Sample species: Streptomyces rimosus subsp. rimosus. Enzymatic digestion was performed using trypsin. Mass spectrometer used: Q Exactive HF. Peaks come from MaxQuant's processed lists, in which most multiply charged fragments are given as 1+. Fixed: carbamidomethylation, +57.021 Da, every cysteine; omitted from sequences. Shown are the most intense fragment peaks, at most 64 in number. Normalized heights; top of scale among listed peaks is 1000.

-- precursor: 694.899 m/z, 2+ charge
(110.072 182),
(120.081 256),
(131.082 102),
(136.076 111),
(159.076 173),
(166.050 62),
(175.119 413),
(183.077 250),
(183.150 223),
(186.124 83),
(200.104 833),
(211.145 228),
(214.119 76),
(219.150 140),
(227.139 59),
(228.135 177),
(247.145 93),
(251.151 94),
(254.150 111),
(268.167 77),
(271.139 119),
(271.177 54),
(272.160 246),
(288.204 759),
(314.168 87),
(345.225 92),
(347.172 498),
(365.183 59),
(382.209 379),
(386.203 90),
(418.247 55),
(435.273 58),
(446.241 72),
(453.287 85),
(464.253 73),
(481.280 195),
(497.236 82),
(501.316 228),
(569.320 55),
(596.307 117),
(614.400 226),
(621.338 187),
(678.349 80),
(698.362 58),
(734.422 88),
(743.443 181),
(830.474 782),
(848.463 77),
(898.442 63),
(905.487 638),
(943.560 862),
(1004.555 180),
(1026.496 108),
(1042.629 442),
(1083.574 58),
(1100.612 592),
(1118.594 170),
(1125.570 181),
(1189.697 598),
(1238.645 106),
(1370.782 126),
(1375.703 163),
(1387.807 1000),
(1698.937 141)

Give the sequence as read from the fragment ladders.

Precursor at m/z 694.899 and 2+, hence neutral mass 1387.783 Da.

We read the y series from the C-terminus, starting from water plus a proton (19.018):
y1 175.119: +156.101 = R
y2 288.204: +113.085 = L/I
y3 345.225: +57.021 = G
y? 501.316: +156.091 = perhaps R, or G + V (order unknown)
y? 614.400: +113.084 = L/I
y? 743.443: +129.043 = E
y? 830.474: +87.031 = S
y? 943.560: +113.086 = L/I
y? 1042.629: +99.069 = V
y? 1189.697: +147.068 = F
What remains between the final y ion and the whole peptide (MH+)? 199.09 = perhaps A + Q (order unknown)

The b ladder begins at 1.007 (a proton) and is read from the N-terminus:
b2 200.104: +199.097 = perhaps A + Q (order unknown)
b3 347.172: +147.068 = F
b4 446.241: +99.069 = V

Reading, N- to C-terminus: [199.097]FVLSEL[156.091]GLR (unresolved stretches are given as masses). Read L as L or I.

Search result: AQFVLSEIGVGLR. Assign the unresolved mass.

199.097: AQ, 199.096 by calculation
156.091: GV, 156.090 by calculation
Its calculated mass is 1387.782 Da, and the precursor gives 1387.783.

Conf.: 0.99
Peak identities: 120.081 imm(F), 175.119 y1, 183.077 b2-NH3, 200.104 b2, 214.119 GVG internal, 219.150 FV-CO internal, 247.145 FV internal, 271.177 y2-NH3, 288.204 y2, 345.225 y3, 347.172 b3, 418.247 a4, 446.241 b4, 501.316 y5, 614.400 y6, 743.443 y7, 830.474 y8, 943.560 y9, 1042.629 y10, 1189.697 y11